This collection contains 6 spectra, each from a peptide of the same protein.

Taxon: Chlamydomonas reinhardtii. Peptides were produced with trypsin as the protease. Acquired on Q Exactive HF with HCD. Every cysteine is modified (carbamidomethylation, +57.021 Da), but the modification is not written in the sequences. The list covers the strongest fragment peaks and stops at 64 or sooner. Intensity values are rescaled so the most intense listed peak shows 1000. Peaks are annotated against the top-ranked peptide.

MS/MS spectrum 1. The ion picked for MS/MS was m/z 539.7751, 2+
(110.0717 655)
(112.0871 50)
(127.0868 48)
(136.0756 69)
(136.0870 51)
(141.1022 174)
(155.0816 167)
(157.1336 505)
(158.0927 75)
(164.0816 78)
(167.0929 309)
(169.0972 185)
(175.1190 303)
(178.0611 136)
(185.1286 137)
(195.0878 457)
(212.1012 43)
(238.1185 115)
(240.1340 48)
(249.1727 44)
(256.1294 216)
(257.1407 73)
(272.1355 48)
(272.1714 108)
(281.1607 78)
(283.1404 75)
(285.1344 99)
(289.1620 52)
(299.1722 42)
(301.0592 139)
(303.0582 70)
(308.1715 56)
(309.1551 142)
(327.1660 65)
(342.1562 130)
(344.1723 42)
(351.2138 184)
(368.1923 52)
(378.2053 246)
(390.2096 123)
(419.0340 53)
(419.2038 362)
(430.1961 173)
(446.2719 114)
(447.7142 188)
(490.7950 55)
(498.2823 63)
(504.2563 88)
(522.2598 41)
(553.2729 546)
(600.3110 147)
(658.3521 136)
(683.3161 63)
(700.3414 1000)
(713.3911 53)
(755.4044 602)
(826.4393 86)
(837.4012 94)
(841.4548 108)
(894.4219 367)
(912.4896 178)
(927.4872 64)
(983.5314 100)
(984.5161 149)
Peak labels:
110.0717  immonium H
112.0871  immonium R-NH3
136.0756  immonium Y
157.1336  a2
158.0927  y1-NH3
167.0929  int. GH-CO
175.1190  y1
185.1286  b2
195.0878  int. GH
257.1407  int. HF-CO
272.1355  y2-NH3
285.1344  int. HF
289.1620  y2
308.1715  int. LGH
342.1562  int. GHF
390.2096  y3
419.2038  y6^2
447.7142  y7^2
504.2563  y8^2
553.2729  y4
683.3161  y5-NH3
700.3414  y5
837.4012  y6
894.4219  y7
Assignment: ALGHFYTNR (prob. 0.99)

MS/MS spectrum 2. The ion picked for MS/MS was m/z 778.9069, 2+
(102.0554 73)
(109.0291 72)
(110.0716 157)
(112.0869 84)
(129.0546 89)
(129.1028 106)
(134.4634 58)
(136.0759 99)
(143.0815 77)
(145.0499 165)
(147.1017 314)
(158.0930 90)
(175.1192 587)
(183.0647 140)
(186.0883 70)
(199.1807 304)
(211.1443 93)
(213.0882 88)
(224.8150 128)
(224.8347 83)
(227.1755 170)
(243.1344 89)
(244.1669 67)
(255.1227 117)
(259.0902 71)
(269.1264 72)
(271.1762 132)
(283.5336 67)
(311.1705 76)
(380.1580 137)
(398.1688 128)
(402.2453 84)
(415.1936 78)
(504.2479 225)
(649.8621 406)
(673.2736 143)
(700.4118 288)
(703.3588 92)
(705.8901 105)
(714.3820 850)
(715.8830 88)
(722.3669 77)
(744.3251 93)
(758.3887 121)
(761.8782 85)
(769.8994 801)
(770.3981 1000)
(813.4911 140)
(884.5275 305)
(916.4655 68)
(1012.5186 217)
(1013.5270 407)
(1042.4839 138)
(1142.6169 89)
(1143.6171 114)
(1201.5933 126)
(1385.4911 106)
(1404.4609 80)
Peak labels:
102.0554  a1
112.0869  immonium R-NH3
158.0930  y1-NH3
175.1192  y1
186.0883  int. GQ
259.0902  b2
271.1762  y2-NH3
398.1688  b3-NH3
402.2453  y4
415.1936  b3
649.8621  y12^2
673.2736  b5
700.4118  y7
714.3820  y13^2
744.3251  b6
769.8994  precursor-H2O^2
770.3981  precursor-NH3^2
813.4911  y8
884.5275  y9
1042.4839  b9
1142.6169  y11
1143.6171  y11 isotope
Assignment: EEREEALGQLGGLR (prob. 0.99)

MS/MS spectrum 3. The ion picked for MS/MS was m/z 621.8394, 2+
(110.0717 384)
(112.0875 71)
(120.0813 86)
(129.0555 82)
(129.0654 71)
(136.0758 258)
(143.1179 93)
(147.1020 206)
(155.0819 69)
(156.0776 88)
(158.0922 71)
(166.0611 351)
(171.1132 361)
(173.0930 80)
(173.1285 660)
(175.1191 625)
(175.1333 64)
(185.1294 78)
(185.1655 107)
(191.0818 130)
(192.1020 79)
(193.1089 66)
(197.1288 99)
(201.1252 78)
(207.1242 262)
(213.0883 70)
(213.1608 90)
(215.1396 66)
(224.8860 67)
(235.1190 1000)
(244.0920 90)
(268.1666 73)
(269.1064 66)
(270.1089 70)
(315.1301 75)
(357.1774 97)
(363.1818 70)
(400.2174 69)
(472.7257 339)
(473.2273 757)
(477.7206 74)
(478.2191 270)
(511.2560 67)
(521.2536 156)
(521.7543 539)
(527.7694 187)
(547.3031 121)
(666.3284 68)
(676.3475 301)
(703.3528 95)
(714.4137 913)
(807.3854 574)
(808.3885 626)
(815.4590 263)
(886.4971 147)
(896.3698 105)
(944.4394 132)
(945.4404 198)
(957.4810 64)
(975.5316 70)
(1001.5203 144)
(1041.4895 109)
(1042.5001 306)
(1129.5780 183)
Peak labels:
112.0875  immonium R-NH3
143.1179  a2
158.0922  y1-NH3
171.1132  b2
175.1191  y1
244.0920  int. GAD
315.1301  int. GADA
357.1774  b4
511.2560  b6-H2O
714.4137  y6
815.4590  y7
886.4971  y8
1001.5203  y9
1129.5780  y11
Assignment: LGADATPLTIDR (prob. 0.99)
Probably co-isolated: SLPHMELAGMR (2+), giving y3 363.1818, y5 547.3031, y6 676.3475, y7 807.3854, y8 944.4394, y9 1041.4895

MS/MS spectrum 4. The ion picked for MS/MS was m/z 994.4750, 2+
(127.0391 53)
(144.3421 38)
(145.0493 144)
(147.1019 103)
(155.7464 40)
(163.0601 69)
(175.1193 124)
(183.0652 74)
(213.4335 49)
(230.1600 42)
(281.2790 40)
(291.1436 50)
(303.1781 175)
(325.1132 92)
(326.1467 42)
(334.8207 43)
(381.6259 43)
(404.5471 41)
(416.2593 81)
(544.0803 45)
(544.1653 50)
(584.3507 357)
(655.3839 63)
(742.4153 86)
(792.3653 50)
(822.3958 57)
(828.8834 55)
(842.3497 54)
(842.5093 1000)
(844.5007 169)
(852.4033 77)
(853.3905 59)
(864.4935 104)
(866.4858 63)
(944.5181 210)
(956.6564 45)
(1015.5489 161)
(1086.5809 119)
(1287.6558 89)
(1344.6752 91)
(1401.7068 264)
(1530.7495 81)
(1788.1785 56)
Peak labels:
175.1193  y1
303.1781  y3
416.2593  y4
584.3507  y6
655.3839  y7
742.4153  y8
944.5181  y10
1015.5489  y11
1086.5809  y12
1287.6558  y15
1344.6752  y16
1401.7068  y17
Assignment: DAAGGSGAGGGGSAATTSAPALGAR (prob. 0.99)

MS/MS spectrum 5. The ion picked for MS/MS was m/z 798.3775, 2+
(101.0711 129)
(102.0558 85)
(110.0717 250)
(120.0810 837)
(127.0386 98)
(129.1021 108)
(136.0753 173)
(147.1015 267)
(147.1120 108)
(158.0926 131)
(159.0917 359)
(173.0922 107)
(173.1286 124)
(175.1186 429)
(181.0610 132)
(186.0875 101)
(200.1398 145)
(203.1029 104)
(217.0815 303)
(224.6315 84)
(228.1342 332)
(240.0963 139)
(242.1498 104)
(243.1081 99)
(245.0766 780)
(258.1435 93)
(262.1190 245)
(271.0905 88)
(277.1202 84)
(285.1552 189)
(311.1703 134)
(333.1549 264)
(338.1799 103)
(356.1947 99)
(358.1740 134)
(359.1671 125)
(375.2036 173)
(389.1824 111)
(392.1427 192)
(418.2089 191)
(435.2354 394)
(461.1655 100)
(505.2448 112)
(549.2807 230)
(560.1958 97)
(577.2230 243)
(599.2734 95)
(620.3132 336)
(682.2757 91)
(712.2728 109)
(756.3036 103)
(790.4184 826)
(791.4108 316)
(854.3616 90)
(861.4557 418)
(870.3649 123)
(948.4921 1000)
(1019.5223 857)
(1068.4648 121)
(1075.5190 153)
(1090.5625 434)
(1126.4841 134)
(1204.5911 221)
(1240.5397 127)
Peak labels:
102.0558  immonium E
120.0810  immonium F
136.0753  immonium Y
158.0926  y1-NH3
175.1186  y1
186.0875  int. NA
217.0815  a2
242.1498  int. AGL
245.0766  b2
262.1190  int. FN
277.1202  int. EF
333.1549  int. FNA
338.1799  y2
356.1947  int. GLAN
392.1427  b3
418.2089  y3-NH3
435.2354  y3
549.2807  y4
560.1958  b5-NH3
577.2230  b5
620.3132  y5
790.4184  y7
861.4557  y8
948.4921  y9
1019.5223  y10
1090.5625  y11
1204.5911  y12
Assignment: DEFNAASAGLANPYR (prob. 0.99)

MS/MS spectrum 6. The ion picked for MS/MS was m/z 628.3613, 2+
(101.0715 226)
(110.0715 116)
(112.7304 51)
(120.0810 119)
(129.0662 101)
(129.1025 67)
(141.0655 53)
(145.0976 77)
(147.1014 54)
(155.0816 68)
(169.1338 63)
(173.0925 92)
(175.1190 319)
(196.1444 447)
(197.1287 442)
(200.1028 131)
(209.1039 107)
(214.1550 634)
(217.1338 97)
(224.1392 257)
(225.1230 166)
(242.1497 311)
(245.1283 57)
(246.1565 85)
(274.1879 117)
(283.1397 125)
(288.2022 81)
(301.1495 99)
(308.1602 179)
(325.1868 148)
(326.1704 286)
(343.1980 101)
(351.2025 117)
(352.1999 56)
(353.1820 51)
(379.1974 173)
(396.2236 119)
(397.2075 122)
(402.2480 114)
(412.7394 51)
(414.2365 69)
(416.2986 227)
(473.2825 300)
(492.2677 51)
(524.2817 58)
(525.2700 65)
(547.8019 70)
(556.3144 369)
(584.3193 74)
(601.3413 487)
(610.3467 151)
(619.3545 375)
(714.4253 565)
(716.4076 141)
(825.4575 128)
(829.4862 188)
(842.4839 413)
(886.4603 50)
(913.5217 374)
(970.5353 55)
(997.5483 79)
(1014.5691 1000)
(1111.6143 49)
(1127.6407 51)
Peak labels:
101.0715  a1
145.0976  int. TA-CO
155.0816  int. TA-H2O
173.0925  int. TA
175.1190  y1
200.1028  int. AQ
214.1550  a2
224.1392  b2-H2O
225.1230  b2-NH3
242.1497  b2
274.1879  y2
283.1397  int. TAQ-H2O
301.1495  int. TAQ
325.1868  b3-H2O
326.1704  b3-NH3
343.1980  b3
396.2236  b4-H2O
397.2075  b4-NH3
402.2480  y3
414.2365  b4
473.2825  y4
524.2817  b5-H2O
525.2700  b5-NH3
584.3193  y5-NH3
601.3413  y5
619.3545  precursor-H2O^2
714.4253  y6
825.4575  y7-NH3
842.4839  y7
913.5217  y8
997.5483  y9-NH3
1014.5691  y9
Assignment: QLTAQLQAQVR (prob. 0.99)

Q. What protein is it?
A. Flagellar associated protein (CHLRE_05g245701v5, A0A2K3DS96).

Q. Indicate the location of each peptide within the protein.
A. ALGHFYTNR (37-45), EEREEALGQLGGLR (756-769), QLTAQLQAQVR (791-801), DEFNAASAGLANPYR (940-954), LGADATPLTIDR (1027-1038), DAAGGSGAGGGGSAATTSAPALGAR (1075-1099).

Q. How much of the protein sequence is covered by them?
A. That is 86 of 1326 residues, so 6%.